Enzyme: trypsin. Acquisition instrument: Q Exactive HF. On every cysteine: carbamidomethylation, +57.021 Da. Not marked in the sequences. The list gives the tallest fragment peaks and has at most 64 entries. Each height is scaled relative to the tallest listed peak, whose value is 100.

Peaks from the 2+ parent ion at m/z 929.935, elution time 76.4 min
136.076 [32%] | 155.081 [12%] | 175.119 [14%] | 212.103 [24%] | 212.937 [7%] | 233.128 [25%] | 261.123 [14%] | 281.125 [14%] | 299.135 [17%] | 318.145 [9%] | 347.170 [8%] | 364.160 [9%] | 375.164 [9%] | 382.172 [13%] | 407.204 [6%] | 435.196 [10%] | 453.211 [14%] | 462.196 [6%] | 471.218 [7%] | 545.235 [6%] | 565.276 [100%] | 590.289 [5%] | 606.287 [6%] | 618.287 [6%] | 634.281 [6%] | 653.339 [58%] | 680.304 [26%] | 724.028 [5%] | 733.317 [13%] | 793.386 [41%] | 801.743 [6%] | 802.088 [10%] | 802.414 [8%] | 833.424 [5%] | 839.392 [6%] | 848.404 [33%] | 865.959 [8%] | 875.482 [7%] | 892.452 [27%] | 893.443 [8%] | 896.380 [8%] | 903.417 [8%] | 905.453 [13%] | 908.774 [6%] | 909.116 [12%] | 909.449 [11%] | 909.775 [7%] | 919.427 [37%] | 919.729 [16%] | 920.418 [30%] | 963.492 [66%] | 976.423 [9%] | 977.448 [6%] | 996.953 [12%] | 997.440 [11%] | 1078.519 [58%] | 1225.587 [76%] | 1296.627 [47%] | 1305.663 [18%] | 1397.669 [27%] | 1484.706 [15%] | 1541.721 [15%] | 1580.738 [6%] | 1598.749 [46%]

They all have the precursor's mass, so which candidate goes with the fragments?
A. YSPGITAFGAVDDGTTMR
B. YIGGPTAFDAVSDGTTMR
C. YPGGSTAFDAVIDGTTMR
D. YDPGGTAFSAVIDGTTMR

YPGGSTAFDAVIDGTTMR, candidate C.

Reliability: confident
Fragment assignments: 175.119 [y1], 407.204 [y3], 565.276 [y5], 680.304 [y6], 793.386 [y7], 892.452 [y8], 963.492 [y9], 1078.519 [y10], 1225.587 [y11], 1296.627 [y12], 1397.669 [y13], 1484.706 [y14], 1541.721 [y15], 1598.749 [y16], 848.404 [y17²⁺], 261.123 [b2], 318.145 [b3], 375.164 [b4], 462.196 [b5], 634.281 [b7], 896.380 [b9], 1580.738 [y16-H2O], 839.392 [y17-H2O²⁺], 545.235 [b6-H2O], 233.128 [a2], 347.170 [a4], 606.287 [a7], 155.081 [int. PG], 212.103 [int. PGG], 299.135 [int. PGGS], 471.218 [int. PGGSTA], 136.076 [immonium Y]